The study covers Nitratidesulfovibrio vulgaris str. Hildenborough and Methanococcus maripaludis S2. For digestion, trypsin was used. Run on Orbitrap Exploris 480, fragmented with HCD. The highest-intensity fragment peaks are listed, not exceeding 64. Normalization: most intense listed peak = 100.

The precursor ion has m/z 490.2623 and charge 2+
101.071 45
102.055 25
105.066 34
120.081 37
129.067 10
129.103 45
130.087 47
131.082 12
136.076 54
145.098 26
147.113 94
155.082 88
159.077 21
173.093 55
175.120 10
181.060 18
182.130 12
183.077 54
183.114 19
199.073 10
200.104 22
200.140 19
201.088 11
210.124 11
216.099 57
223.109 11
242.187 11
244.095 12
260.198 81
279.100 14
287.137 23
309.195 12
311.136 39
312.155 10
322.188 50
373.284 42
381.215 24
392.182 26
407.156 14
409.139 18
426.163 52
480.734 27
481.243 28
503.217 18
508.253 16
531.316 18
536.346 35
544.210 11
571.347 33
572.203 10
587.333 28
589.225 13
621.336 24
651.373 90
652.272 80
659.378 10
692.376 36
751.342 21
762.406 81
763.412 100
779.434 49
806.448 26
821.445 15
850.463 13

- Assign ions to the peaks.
  101.071,immonium Q
102.055,a1
129.103,y1-H2O
130.087,y1-NH3
136.076,immonium Y
147.113,y1
173.093,a2
183.077,b2-H2O
200.104,int. AQ
201.088,b2
242.187,y2-H2O
244.095,int. QD
260.198,y2
279.100,int. DY
311.136,b3-H2O
373.284,y3
381.215,y6-H2O 2+
392.182,int. DYL
407.156,int. QDY
426.163,b4-H2O
536.346,y4
589.225,b5-H2O
651.373,y5
762.406,y6-NH3
779.434,y6
850.463,y7

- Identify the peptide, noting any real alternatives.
  1. EAQDYLLK: very high
Another precursor seems to contribute: SQAALADFR [z=2] - y1 175.120, b2 216.099, b3 287.137, y2 322.188, y4 508.253, y5 621.336, y6 692.376, y7 763.412